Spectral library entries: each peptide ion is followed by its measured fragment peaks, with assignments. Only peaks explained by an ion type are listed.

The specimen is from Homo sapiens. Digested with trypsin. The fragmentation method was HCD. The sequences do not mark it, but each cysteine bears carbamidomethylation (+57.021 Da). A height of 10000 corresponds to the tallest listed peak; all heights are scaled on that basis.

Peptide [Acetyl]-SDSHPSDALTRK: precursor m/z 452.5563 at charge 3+
-----
• 102.055  8428 <a1>
• 110.071  10000 <immonium H>
• 147.112  1138 <y1>
• 197.102  1256 <internal SH-CO>
• 217.083  1415 <a2>
• 225.098  4731 <internal SH>
• 227.066  1504 <b2-H2O>
• 245.077  888 <b2>
• 303.214  773 <y2>
• 340.127  1819 <internal DSH>
• 404.260  4509 <y3>
• 441.177  1484 <a4>
• 444.257  851 <y8^2>
• 469.169  1592 <b4>
• 517.339  3115 <y4>
• 588.389  1488 <y5>
• 703.411  2874 <y6>
• 750.279  1774 <b7-H2O>
• 790.446  2827 <y7>
• 887.495  9204 <y8>
-----
Confidence in the match: almost certain

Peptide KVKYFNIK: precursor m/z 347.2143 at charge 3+
-----
• 120.081  3301 <immonium F>
• 129.102  10000 <y1-H2O>
• 130.086  2299 <y1-NH3>
• 136.076  2350 <immonium Y>
• 147.113  2588 <y1>
• 200.139  1340 <internal NI-CO>
• 211.143  664 <b2-NH3>
• 228.134  193 <internal NI>
• 228.170  1112 <b2>
• 242.185  213 <y2-H2O>
• 260.196  1412 <y2>
• 262.118  1069 <internal FN>
• 311.137  414 <internal YF>
• 325.187  216 <b5-NH3^2>
• 339.239  202 <b3-NH3>
• 341.539  7129 <parent-NH3^3>
• 357.214  938 <y3-NH3>
• 374.239  1583 <y3>
• 382.210  601 <b6-NH3^2>
• 398.222  1190 <y6-NH3^2>
• 406.736  1937 <y6^2>
• 425.182  1173 <internal YFN>
• 447.756  483 <y7-NH3^2>
• 456.270  2153 <y7^2>
• 502.304  461 <b4-NH3>
• 521.307  2344 <y4>
• 553.274  181 <internal KYFN>
• 684.370  5527 <y5>
• 763.413  925 <b6-NH3>
• 780.439  201 <b6>
• 812.465  1109 <y6>
-----
Confidence in the match: almost certain

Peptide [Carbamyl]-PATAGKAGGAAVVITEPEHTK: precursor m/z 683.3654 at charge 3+
-----
• 147.113  891 <y1>
• 187.144  769 <internal IT-CO>
• 215.138  1108 <internal IT>
• 231.096  772 <internal TE>
• 248.158  707 <y2>
• 362.169  1095 <y6-NH3^2>
• 367.206  1067 <y3-H2O>
• 377.696  1322 <b9^2>
• 385.218  1820 <y3>
• 413.213  2206 <b10^2>
• 448.732  2797 <b11^2>
• 498.266  1708 <b12^2>
• 593.303  1786 <y5-H2O>
• 611.313  9023 <y5>
• 623.316  699 <b7-NH3>
• 722.340  1610 <y6-H2O>
• 737.360  738 <b9-NH3>
• 740.354  2023 <y6>
• 754.383  1731 <b9>
• 807.403  774 <b10-H2O>
• 808.400  1786 <b10-NH3>
• 823.396  1178 <y7-H2O>
• 825.420  3002 <b10>
• 841.403  10000 <y7>
• 878.450  1134 <b11-H2O>
• 879.434  2133 <b11-NH3>
• 896.457  6364 <b11>
• 954.490  8327 <y8>
• 977.511  811 <b12-H2O>
• 978.498  900 <b12-NH3>
• 995.525  4107 <b12>
• 1035.538  762 <y9-H2O>
• 1053.557  5416 <y9>
• 1094.596  1811 <b13>
• 1152.622  946 <y10>
-----
Confidence in the match: almost certain

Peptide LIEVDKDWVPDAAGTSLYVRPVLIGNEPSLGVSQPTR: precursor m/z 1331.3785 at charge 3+
-----
• 199.180  557 <a2>
• 227.175  722 <b2>
• 244.129  244 <internal DK>
• 326.134  157 <internal EVD-H2O>
• 344.145  275 <internal EVD>
• 356.218  1368 <b3>
• 373.220  172 <y3>
• 427.291  173 <a4>
• 455.287  652 <b4>
• 472.242  159 <internal EVDK>
• 529.279  229 <internal KDWV>
• 570.315  783 <b5>
• 698.408  885 <b6>
• 795.428  264 <b7-H2O>
• 813.437  2163 <b7>
• 971.523  511 <a8>
• 999.516  1796 <b8>
• 1041.571  724 <y10>
• 1070.592  401 <a9>
• 1080.573  206 <b9-H2O>
• 1091.599  295 <y20^2>
• 1098.585  5789 <b9>
• 1115.081  168 <b20^2>
• 1115.590  273 <b20^2 iso1>
• 1148.139  188 <y21^2>
• 1212.972  368 <y34^3>
• 1213.306  920 <y34^3 iso1>
• 1255.980  236 <y35^3>
• 1270.691  593 <y24^2>
• 1306.219  524 <y25^2>
• 1306.711  942 <y25^2 iso1>
• 1310.666  643 <b11>
• 1325.704  1232 <parent-NH3^3>
• 1341.735  2193 <y26^2>
• 1381.712  165 <b12>
• 1399.242  282 <y27^2>
• 1447.772  10000 <y28^2>
• 1454.771  152 <y14>
• 1497.306  1412 <y29^2>
• 1590.350  911 <y30^2>
• 1647.859  1212 <y31^2>
• 1711.907  195 <y32^2>
• 1712.411  564 <y32^2 iso1>
• 1769.414  261 <y33^2>
-----
Confidence in the match: almost certain